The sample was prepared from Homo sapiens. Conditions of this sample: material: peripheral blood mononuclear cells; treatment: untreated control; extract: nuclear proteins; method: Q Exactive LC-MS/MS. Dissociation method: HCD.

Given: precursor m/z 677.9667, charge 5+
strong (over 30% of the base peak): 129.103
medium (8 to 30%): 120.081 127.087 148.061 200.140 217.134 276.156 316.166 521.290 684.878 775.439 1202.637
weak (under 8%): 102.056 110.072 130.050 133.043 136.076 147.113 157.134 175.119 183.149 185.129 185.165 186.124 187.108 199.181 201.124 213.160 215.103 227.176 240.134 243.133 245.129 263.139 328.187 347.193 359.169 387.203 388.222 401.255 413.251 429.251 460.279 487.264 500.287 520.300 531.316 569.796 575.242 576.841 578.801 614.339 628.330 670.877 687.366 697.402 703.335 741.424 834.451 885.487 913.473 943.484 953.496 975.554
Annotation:
148.061 y1
276.156 y2
347.193 y3
460.279 y4
531.316 y5
775.439 y7
388.222 y7^2
520.300 y14^3
575.242 b5
703.335 b6
913.473 b8
521.290 b9^2
578.801 b10^2
628.330 b11^2
684.878 b12^2
741.424 b13^2
834.451 b15^2
130.050 y1-H2O
569.796 b10-H2O^2
316.166 int PFA
328.187 int DVI
359.169 int DSR
429.251 int PFAI
487.264 int SRDK
500.287 int PFAIA
102.056 immonium E
120.081 immonium F
133.043 immonium C(cam)
Candidate: TDSRDKPLKDVIIADC[Carbamidomethyl]GKIEVEKPFAIAKE
ID confidence: high, 99%
Other possibilities: none
Elemental formula: C149H249N39O48S
Share of listed intensity explained: 40%
Cleavages seen: 16 of 29
Species: Homo sapiens
Precursor neutral mass: 3384.797 Da